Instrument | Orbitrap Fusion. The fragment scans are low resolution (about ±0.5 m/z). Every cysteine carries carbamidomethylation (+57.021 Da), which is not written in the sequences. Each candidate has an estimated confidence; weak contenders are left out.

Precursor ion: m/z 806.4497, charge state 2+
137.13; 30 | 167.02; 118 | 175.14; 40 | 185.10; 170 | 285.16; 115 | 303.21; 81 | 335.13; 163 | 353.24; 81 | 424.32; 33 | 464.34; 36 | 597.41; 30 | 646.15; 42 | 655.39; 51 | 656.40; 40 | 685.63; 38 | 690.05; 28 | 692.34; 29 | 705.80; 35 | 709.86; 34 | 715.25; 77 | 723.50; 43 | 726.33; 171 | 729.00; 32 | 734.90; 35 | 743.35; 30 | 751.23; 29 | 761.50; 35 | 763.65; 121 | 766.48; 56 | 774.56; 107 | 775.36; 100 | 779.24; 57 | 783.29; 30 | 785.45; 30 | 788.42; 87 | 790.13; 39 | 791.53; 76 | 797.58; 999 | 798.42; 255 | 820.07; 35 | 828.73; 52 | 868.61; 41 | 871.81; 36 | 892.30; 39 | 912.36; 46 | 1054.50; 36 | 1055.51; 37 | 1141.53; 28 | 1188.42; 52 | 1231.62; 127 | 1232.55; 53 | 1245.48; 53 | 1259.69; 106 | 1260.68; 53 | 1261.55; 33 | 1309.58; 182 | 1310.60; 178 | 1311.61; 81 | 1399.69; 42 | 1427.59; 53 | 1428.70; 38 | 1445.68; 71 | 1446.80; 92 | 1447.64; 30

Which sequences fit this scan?
1. R[Label:13C(6)15N(4)]K[Label:13C(6)15N(2)]PASGGLAASSSAPAR[Label:13C(6)15N(4)] 0.99

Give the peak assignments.
ion	m/z
y1	185.10
y3	353.24
y4	424.32
y12	1054.50
y13	1141.53
y15	1309.58
y16	1445.68
y16^2	723.50
b2	303.21
b8	785.45
b14	1259.69
y1-H2O	167.02
y3-H2O	335.13
b2-H2O	285.16
b6-H2O	597.41
b7-NH3	655.39
a14	1231.62
p-H2O^2	797.58
b14+i	1260.68
y15+i	1310.60

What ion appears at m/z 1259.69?
m/z 1259.69 corresponds to b14, i.e. the first 14 residues (RKPASGGLAASSSA), charge 1+.

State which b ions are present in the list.
b2, b8 and b14.

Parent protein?
DNA mismatch repair protein Msh3 (MSH3, P20585), residues 4 to 20.